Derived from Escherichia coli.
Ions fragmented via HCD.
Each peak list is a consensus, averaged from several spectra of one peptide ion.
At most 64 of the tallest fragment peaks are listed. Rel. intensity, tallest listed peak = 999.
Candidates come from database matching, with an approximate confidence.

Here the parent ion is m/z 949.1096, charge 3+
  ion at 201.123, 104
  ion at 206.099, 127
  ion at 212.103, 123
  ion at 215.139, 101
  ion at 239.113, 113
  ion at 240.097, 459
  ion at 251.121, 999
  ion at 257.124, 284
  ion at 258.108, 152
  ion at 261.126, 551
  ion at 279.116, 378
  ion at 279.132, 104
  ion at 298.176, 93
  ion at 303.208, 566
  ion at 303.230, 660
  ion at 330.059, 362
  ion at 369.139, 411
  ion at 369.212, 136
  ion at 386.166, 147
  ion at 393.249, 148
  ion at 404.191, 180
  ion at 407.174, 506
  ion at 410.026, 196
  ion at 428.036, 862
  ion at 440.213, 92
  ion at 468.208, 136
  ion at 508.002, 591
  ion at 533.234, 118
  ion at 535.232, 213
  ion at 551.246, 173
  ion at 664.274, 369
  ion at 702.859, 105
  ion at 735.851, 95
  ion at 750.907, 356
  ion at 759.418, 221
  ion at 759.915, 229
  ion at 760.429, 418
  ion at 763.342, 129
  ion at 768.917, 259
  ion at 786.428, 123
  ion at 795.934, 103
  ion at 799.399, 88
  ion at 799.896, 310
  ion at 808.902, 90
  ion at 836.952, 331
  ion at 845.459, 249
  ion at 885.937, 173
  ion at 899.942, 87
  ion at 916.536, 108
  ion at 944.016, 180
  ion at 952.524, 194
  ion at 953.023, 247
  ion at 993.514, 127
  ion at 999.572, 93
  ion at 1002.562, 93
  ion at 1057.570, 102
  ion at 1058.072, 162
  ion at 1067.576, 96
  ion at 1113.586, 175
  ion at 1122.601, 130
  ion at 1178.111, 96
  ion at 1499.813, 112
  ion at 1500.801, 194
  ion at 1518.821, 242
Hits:
1. MFQQEVTIT[Phospho]APN[Deamidated]GLH[Phospho]TRPAAQFVK | 0.80
2. MFQQEVT[Phospho]ITAPN[Deamidated]GLH[Phospho]TRPAAQFVK | 0.05
The peaks do not settle the modification site.
From protein: Phosphocarrier protein HPr (ptsH, P0AA04); Protein positions: 1-24
Peak identities, taking the likeliest candidate: 393.249 -> y3, 760.429 -> y7, 916.536 -> y8, 702.859 -> y12 2+, 808.902 -> y14 2+, 279.116 -> b2, 407.174 -> b3, 535.232 -> b4, 664.274 -> b5, 763.342 -> b6, 999.572 -> y9-H2O, 799.896 -> y14-H2O 2+, 885.937 -> y16-H3PO4 2+, 251.121 -> a2, 386.166 -> int QQE, 404.191 -> int FQQ, 533.234 -> int FQQE